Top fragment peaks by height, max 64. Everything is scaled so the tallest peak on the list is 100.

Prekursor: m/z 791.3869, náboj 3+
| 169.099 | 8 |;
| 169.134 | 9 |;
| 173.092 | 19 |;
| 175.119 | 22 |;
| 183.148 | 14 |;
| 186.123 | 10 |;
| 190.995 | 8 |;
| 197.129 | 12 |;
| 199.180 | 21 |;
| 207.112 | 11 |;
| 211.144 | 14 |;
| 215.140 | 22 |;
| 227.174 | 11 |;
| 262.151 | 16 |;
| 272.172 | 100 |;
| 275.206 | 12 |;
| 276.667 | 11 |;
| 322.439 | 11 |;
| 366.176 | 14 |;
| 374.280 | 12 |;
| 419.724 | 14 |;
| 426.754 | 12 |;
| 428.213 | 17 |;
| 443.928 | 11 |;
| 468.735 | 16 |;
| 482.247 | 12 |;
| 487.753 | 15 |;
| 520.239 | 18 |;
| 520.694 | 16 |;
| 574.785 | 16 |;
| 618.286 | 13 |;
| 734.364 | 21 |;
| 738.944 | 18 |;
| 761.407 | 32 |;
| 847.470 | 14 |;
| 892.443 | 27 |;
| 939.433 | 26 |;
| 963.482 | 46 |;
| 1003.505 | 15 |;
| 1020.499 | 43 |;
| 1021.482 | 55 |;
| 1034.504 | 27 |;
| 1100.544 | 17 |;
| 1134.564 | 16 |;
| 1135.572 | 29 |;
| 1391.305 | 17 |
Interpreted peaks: 275.206 is y2, 374.280 is y3, 761.407 is y6, 892.443 is y7, 963.482 is y8, 482.247 is y8++, 1034.504 is y9, 1135.572 is y10, 1100.544 is y19++, 173.092 is b2, 366.176 is int(LHD)
Proposed sequence: TAPILHDTVC[+57.0215]ETAAMEEEVKK - 90%
Molecular formula: C100H166N26O36S2
Precursor mass error: -0.5 ppm
Explained intensity: 27%
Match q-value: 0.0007
Precursor neutral mass: 2371.139 Da
Order taken from the database: T1-A2, P3-E11

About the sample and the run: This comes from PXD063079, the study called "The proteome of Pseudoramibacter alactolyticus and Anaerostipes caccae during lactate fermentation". The study covers Anaerostipes caccae and Pseudoramibacter alactolyticus. The sample: material: cells; time: mid-exponential phase. Protein cleavage by trypsin. Recorded with HCD fragmentation (instrument: Q Exactive).